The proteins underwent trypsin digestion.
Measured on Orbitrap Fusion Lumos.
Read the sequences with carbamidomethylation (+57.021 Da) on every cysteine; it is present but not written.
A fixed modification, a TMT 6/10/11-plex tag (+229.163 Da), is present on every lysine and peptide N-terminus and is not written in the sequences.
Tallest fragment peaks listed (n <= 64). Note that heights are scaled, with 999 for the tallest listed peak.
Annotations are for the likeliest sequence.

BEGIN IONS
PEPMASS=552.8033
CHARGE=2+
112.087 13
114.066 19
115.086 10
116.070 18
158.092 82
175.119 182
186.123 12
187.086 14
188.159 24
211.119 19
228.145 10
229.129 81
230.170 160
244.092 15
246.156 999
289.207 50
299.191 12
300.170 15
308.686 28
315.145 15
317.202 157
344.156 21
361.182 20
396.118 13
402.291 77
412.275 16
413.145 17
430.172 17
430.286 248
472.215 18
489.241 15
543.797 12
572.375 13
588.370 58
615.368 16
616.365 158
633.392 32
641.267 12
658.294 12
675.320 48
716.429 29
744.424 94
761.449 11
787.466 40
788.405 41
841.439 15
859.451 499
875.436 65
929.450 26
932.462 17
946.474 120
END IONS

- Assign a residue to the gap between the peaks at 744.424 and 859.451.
  Taking the difference yields 115.027, in agreement with aspartate (D), residue mass 115.027.

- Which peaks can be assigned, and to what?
  175.119 -> y1, 246.156 -> y2, 361.182 -> y3, 489.241 -> y4, 675.320 -> y5, 788.405 -> y6, 317.202 -> b1, 430.286 -> b2, 616.365 -> b3, 744.424 -> b4, 859.451 -> b5, 158.092 -> y1-NH3, 228.145 -> y2-H2O, 229.129 -> y2-NH3, 344.156 -> y3-NH3, 472.215 -> y4-NH3, 658.294 -> y5-NH3, 412.275 -> b2-H2O, 841.439 -> b5-H2O, 289.207 -> a1, 402.291 -> a2, 588.370 -> a3, 716.429 -> a4, 543.797 -> p-H2O^2, 244.092 -> int QD, 300.170 -> int LW, 315.145 -> int WQ, 430.172 -> int WQD, 112.087 -> immonium R-NH3, 230.170 -> cleaved tag

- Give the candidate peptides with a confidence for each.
    SLWQDAR: 0.99

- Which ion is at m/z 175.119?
  m/z 175.119 = y1; the last residue (R), charge 1+.

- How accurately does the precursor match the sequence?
  Calculated m/z: 552.8036; error: -0.5 ppm.

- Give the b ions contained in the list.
  b1, b2, b3, b4 and b5.

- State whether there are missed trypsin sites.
  None present.